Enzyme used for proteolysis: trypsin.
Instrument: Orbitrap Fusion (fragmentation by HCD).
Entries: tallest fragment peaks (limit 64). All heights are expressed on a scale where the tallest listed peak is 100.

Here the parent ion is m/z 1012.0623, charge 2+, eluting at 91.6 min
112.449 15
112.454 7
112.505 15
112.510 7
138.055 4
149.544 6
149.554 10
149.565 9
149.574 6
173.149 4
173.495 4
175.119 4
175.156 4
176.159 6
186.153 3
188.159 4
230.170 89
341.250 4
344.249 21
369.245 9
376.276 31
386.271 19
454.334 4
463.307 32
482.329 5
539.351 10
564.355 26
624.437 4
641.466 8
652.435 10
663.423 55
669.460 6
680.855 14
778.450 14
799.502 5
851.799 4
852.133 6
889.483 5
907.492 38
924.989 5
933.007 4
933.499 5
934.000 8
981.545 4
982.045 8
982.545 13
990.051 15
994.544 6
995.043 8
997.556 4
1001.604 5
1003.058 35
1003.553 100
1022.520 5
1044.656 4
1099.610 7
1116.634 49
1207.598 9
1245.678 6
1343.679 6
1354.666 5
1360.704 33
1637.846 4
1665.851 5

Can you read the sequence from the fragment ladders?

The precursor, m/z 1012.0623 with charge state 2+, has neutral mass 2022.110 Da.

y ions in order from the C-terminus, measured from water plus a proton (19.018):
y1 376.276: +357.258 = K(+229.16)
y2 463.307: +87.031 = S
y3 564.355: +101.048 = T
y4 663.423: +99.068 = V
y5 778.450: +115.027 = D
y6 907.492: +129.042 = E
y7 1022.520: +115.028 = D
y9 1207.598: +185.078 = a gap, perhaps A + N, or G + Q
y10 1354.666: +147.068 = F
y ion 1637.846: +283.180 = a gap that this step does not resolve
The whole peptide (MH+) lies 385.27 above the last y ion, matching R with the terminal +229.16

From the N-terminus, the b series, with one proton (1.007) as its origin:
b1 386.271: +385.264 = R with the terminal +229.16
b ion 669.460: +283.189 = a gap that this step does not resolve
b ion 1001.604: +332.144 = a gap that this step does not resolve
b ion 1116.634: +115.030 = D
b ion 1245.678: +129.044 = E
b ion 1360.704: +115.026 = D

What the steps support is (tmt)-R<283.189>F<185.078>DEDVTSK(tmt); they leave the rest open.

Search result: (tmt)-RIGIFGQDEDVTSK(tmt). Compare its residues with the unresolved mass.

IGI accounts for the 283.189 gap (calc. 283.190).
GQ accounts for the 185.078 gap (calc. 185.080).
Total: 2022.115 Da calculated, 2022.110 Da from the precursor.

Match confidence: almost certain, 99%
Peak annotations:
1003.553,precursor-NH3 2+
230.170,intact tag
663.423,y(4)
1116.634,b(8)
907.492,y(6)
1003.058,precursor-H2O 2+
1360.704,b(10)
463.307,y(2)
376.276,y(1)
564.355,y(3)
386.271,b(1)
778.450,y(5)
680.855,b(10) 2+
652.435,b(4)-NH3
539.351,b(3)-NH3
1207.598,y(9)
641.466,a(4)
1099.610,b(8)-NH3
1343.679,b(10)-NH3
669.460,b(4)
1245.678,b(9)
1022.520,y(7)
799.502,b(5)-NH3
1354.666,y(10)
889.483,y(6)-H2O
482.329,b(2)-NH3
1001.604,b(7)
1637.846,y(13)